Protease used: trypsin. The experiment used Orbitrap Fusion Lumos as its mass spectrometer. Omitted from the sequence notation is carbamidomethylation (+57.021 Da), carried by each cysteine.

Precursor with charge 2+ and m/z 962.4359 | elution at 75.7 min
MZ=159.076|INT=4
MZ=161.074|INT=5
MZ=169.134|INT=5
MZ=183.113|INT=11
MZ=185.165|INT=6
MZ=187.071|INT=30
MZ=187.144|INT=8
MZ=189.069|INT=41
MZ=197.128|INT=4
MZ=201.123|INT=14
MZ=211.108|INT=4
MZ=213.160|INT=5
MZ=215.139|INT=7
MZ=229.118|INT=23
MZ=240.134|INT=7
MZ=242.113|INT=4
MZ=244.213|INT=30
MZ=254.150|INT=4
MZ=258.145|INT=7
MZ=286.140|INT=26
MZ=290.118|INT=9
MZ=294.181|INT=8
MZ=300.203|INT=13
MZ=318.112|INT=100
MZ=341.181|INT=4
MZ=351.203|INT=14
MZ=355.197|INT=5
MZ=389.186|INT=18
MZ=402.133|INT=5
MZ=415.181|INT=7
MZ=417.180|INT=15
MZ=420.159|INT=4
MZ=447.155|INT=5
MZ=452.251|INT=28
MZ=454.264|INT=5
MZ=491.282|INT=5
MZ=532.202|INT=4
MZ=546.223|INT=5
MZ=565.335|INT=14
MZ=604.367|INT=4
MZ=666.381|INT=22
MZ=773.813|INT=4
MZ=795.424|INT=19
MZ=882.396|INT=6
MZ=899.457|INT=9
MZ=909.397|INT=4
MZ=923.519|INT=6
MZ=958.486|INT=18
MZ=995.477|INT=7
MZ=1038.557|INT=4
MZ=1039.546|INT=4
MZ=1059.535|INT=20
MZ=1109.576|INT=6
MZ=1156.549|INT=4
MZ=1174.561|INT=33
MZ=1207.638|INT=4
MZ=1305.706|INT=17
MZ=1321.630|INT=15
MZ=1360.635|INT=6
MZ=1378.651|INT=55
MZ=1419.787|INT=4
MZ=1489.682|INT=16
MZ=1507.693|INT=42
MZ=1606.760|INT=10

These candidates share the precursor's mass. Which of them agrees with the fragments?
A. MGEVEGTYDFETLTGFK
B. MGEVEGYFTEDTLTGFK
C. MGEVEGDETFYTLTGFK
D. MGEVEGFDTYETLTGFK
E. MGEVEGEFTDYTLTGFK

D fits best.

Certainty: 99%
Peaks accounted for:
  159.076 int. TG
  161.074 a2+
  187.071 int. GE
  189.069 b2+
  201.123 int. EV-CO
  211.108 int. EV-H2O
  229.118 int. EV
  286.140 int. GEV
  290.118 a3+
  294.181 y2+
  318.112 b3+
  351.203 y3+
  389.186 a4+
  415.181 int. GEVE
  417.180 b4+
  452.251 y4+
  546.223 b5+
  565.335 y5+
  666.381 y6+
  795.424 y7+
  958.486 y8+
  1059.535 y9+
  1156.549 y10-H2O+
  1174.561 y10+
  1321.630 y11+
  1360.635 y12-H2O+
  1378.651 y12+
  1489.682 y13-H2O+
  1507.693 y13+
  1606.760 y14+
Likely also present: LTGTVIDSGDGVTHIIPVADGYVIGSSIK/3 at m/z 962.18, with b2+ 215.139, y5+ 491.282, y6+ 604.367, y9+ 923.519, y11+ 1109.576, y13+ 1305.706